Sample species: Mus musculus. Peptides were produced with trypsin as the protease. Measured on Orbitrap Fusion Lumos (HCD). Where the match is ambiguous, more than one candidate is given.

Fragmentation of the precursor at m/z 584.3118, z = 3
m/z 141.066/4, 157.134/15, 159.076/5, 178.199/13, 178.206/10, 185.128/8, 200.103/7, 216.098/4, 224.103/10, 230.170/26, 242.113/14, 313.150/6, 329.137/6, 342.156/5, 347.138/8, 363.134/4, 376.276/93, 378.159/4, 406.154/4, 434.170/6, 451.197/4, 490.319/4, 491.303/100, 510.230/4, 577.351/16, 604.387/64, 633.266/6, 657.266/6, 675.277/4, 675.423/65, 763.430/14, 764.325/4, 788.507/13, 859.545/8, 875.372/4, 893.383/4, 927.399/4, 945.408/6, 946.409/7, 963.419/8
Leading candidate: GTTASQM[Oxidation]AQALALDK[TMT6plex], 99%
Bond coverage: 8 of 14; Neutral mass: 1749.914 Da; Stretches of unproven order: G1-T2, T3-A8
Marked peaks: 376.28 y1; 491.30 y2; 604.39 y3; 675.42 y4; 788.51 y5; 859.55 y6; 159.08 b2; 764.33 b8; 963.42 b10; 141.07 b2-H2O; 242.11 b3-H2O; 313.15 b4-H2O; 675.28 b7-H2O; 945.41 b10-H2O; 157.13 int(AL-CO); 185.13 int(AL); 200.10 int(AQ); 216.10 int(SQ); 347.14 int(QM[Oxidation]A); 363.13 int(SQM[Oxidation]); 434.17 int(ASQM[Oxidation]); 230.17 cleaved tag; 946.41 b10-H2O 13C